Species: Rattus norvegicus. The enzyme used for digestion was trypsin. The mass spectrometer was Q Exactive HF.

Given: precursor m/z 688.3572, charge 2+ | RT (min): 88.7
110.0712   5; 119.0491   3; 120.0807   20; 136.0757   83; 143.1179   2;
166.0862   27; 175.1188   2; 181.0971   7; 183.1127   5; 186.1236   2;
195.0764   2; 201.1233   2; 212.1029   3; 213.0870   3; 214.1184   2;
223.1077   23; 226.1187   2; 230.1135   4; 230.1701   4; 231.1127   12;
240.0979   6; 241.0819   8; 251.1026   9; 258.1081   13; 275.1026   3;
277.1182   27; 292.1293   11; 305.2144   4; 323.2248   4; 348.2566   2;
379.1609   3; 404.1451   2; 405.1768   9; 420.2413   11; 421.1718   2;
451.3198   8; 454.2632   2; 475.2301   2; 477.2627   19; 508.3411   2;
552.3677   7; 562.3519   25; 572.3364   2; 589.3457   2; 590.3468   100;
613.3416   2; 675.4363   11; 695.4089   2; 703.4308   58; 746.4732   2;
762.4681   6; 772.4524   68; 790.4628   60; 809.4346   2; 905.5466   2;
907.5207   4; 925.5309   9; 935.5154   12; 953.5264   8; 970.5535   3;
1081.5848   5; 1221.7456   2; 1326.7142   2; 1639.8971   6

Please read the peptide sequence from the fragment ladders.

The precursor m/z of 688.3572 at charge 2+ translates to a neutral mass of 1374.700 Da.

In the b series, reading runs from the N-terminus and begins at a proton (1.007):
b1 420.2413: +419.2340 = D with the terminal +304.21
b2 477.2627: +57.0214 = G
b3 590.3468: +113.0841 = L/I
b4 703.4308: +113.0840 = L/I
b5 790.4628: +87.0320 = S
b6 953.5264: +163.0636 = Y
b7 1081.5848: +128.0584 = Q
Delta (MH+ - H2O - last b): 276.11 = a gap that fits E + F (order open)

From these steps alone: (tmtpro)-DGLLSYQ<276.11>. Leu and Ile weigh the same, so both are written L.

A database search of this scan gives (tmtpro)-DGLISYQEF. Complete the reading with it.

EF accounts for the 276.11 gap (calc. 276.111).
Its calculated mass is 1374.699 Da, and the precursor gives 1374.700.

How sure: very strong
Identified fragments: 120.0807 (immonium F), 136.0757 (immonium Y), 166.0862 (y1), 183.1127 (int. IS-H2O), 201.1233 (int. IS), 223.1077 (int. SY-CO), 230.1135 (int. QE-CO), 240.0979 (int. QE-H2O), 251.1026 (int. SY), 258.1081 (int. QE), 277.1182 (y2-H2O), 292.1293 (int. YQ), 305.2144 (cleaved tag), 379.1609 (int. SYQ), 405.1768 (y3-H2O), 420.2413 (b1), 421.1718 (int. YQE), 477.2627 (b2), 562.3519 (a3), 572.3364 (b3-H2O), 590.3468 (b3), 675.4363 (a4), 703.4308 (b4), 762.4681 (a5), 772.4524 (b5-H2O), 790.4628 (b5), 925.5309 (a6), 935.5154 (b6-H2O), 953.5264 (b6), 1081.5848 (b7)